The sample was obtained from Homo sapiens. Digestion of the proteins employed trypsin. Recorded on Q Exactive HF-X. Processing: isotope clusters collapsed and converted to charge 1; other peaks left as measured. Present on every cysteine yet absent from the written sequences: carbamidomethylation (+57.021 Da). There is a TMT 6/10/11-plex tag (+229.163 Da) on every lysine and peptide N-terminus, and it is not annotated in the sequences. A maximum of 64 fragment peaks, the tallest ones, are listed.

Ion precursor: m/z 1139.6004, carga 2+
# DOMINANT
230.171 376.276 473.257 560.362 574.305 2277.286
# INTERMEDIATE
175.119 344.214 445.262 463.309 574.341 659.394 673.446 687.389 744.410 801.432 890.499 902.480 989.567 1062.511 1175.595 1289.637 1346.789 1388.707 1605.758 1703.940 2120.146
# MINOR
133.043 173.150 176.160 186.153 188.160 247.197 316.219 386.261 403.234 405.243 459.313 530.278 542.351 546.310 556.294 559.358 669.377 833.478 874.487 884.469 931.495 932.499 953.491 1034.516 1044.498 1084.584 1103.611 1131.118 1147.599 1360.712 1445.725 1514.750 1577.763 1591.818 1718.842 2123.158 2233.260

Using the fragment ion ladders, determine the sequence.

The precursor at m/z 1139.6004, charge 2+, has a neutral mass of 2277.186 Da.

Here is the y series, read from the C-terminus and starting from water plus a proton (19.018):
y1 376.276: +357.258 = K(+229.16)
y2 463.309: +87.033 = S
y3 560.362: +97.053 = P
y4 673.446: +113.084 = L/I
y5 833.478: +160.032 = C(+57.02)
y6 890.499: +57.021 = G
y7 989.567: +99.068 = V
y8 1103.611: +114.044 = N
y 1591.818: +488.207 = a gap that this step does not resolve
The last y ion falls 686.38 short of MH+, which corresponds to a gap that this step does not resolve

b-ion ladder, read starting at the N-terminus, from a single proton (1.007):
b1 344.214: +343.207 = N with the terminal +229.16
b2 473.257: +129.043 = E
b3 574.305: +101.048 = T
b4 687.389: +113.084 = L/I
b5 744.410: +57.021 = G
b6 801.432: +57.022 = G
b7 902.480: +101.048 = T
b8 1062.511: +160.031 = C(+57.02)
b9 1175.595: +113.084 = L/I
b10 1289.637: +114.042 = N
b11 1388.707: +99.070 = V
b12 1445.725: +57.018 = G
b13 1605.758: +160.033 = C(+57.02)
b14 1718.842: +113.084 = L/I
Going from the last b ion to the whole peptide (MH+ minus water): 541.34 = a gap that this step does not resolve

matched_peptide = NETLGGTCLNVGCIPSK; calculated_mass = 2277.186 Da. Telling L from I takes more than these masses.

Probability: 99%
Annotated peaks: 376.276: y_1 | 463.309: y_2 | 560.362: y_3 | 673.446: y_4 | 833.478: y_5 | 890.499: y_6 | 989.567: y_7 | 1103.611: y_8 | 1591.818: y_13 | 344.214: b_1 | 473.257: b_2 | 574.305: b_3 | 687.389: b_4 | 744.410: b_5 | 801.432: b_6 | 902.480: b_7 | 1062.511: b_8 | 1175.595: b_9 | 1289.637: b_10 | 1388.707: b_11 | 1445.725: b_12 | 1605.758: b_13 | 1718.842: b_14 | 542.351: y_3-H2O | 556.294: b_3-H2O | 669.377: b_4-H2O | 884.469: b_7-H2O | 1044.498: b_8-H2O | 316.219: a_1 | 445.262: a_2 | 546.310: a_3 | 659.394: a_4 | 874.487: a_7 | 1034.516: a_8 | 1147.599: a_9 | 1360.712: a_11 | 1577.763: a_13 | 133.043: immonium C(cam) | 230.171: intact tag